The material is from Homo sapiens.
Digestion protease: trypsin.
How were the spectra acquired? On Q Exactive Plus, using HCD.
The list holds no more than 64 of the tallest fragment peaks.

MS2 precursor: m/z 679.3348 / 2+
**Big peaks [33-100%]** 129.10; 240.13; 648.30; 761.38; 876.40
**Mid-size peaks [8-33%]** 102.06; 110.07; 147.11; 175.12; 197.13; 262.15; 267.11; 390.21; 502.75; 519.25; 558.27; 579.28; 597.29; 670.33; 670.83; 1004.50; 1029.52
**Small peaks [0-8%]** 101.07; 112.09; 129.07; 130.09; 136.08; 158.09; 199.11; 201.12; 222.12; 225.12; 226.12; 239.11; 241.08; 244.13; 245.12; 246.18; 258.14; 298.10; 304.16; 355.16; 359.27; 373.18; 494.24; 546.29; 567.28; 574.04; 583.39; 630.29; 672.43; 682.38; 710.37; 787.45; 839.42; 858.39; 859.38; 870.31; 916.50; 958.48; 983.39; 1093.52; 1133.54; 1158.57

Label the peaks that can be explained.
175.12 -> y1, 262.15 -> y2, 390.21 -> y3, 519.25 -> y4, 648.30 -> y5, 761.38 -> y6, 876.40 -> y7, 1004.50 -> y8, 502.75 -> y8++, 1133.54 -> y9, 567.28 -> y9++, 225.12 -> b2, 597.29 -> b5, 710.37 -> b6, 839.42 -> b7, 158.09 -> y1-NH3, 245.12 -> y2-NH3, 630.29 -> y5-H2O, 858.39 -> y7-H2O, 859.38 -> y7-NH3, 494.24 -> y8-NH3++, 558.27 -> y9-H2O++, 579.28 -> b5-H2O, 197.13 -> a2, 682.38 -> a6, 670.33 -> precursor-H2O++, 670.83 -> precursor-NH3++, 240.13 -> int(EK-H2O), 244.13 -> int(KD), 258.14 -> int(EK), 101.07 -> Imm-Q, 102.06 -> Imm-E, 112.09 -> Imm-R-NH3

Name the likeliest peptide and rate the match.
(-17.03)-QIEKDLEEQSR (firm, 99%)